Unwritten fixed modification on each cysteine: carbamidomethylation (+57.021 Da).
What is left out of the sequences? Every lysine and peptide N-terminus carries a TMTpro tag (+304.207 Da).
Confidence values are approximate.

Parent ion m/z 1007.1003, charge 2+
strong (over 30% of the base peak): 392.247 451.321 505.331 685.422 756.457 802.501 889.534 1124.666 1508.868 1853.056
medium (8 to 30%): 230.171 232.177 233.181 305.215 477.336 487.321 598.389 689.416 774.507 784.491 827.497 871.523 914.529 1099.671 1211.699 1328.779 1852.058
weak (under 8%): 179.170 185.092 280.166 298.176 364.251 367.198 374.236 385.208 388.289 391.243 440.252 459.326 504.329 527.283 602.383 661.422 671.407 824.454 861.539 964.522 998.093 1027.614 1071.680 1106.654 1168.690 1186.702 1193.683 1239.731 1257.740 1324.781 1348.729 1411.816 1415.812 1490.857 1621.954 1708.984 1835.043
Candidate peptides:
#1 SLPSLSPLSAASFK (99%)
PTMs: only the fixed ones
Elemental formula: C80[13C]14H155N17[15N]4O26
Monoisotopic mass: 2012.1803 Da
Error: +2.8 ppm
Matched intensity: 86%
Backbone bonds with an ion: 13 of 13
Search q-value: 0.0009
Protein's organism: Homo sapiens
Measured neutral mass: 2012.186 Da
Cleavage: one end was not made by the enzyme
Residues whose order the peaks leave open: none
Peaks accounted for:
internal-PS: 185.092
internal-LPS-H2O: 280.166
internal-LPS: 298.176
intact tag: 305.215
a1: 364.251
internal-PSLS: 385.208
b1: 392.247
internal-PLSAA: 440.252
y1: 451.321
a2: 477.336
b2-H2O: 487.321
b2: 505.331
internal-PLSAAS: 527.283
y2: 598.389
b3: 602.383
a4: 661.422
b4-H2O: 671.407
y3: 685.422
b4: 689.416
y4: 756.457
a5: 774.507
b5-H2O: 784.491
b5: 802.501
y5: 827.497
a6: 861.539
b6-H2O: 871.523
b6: 889.534
y6: 914.529
precursor-H2O++: 998.093
y7: 1027.614
a8: 1071.680
b8: 1099.671
y8-H2O: 1106.654
y8: 1124.666
b9-H2O: 1168.690
b9: 1186.702
y9-H2O: 1193.683
y9: 1211.699
b10-H2O: 1239.731
b10: 1257.740
y10: 1324.781
b11: 1328.779
y11: 1411.816
b12: 1415.812
y12-H2O: 1490.857
y12: 1508.868
y13: 1621.954

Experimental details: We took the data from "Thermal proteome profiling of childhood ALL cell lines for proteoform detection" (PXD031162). The sample was taken from Homo sapiens. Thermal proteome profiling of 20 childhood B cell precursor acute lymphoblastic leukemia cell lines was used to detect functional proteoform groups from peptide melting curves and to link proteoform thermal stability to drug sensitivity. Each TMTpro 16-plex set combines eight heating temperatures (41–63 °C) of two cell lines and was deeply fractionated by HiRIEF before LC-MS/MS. Conditions of this sample: material: cells; health: childhood B cell precursor acute lymphoblastic leukemia; extract: soluble protein after heat treatment; fraction: 56. Peptides were generated by digestion with trypsin. Instrument used: Q Exactive HF. Fragmentation used: HCD.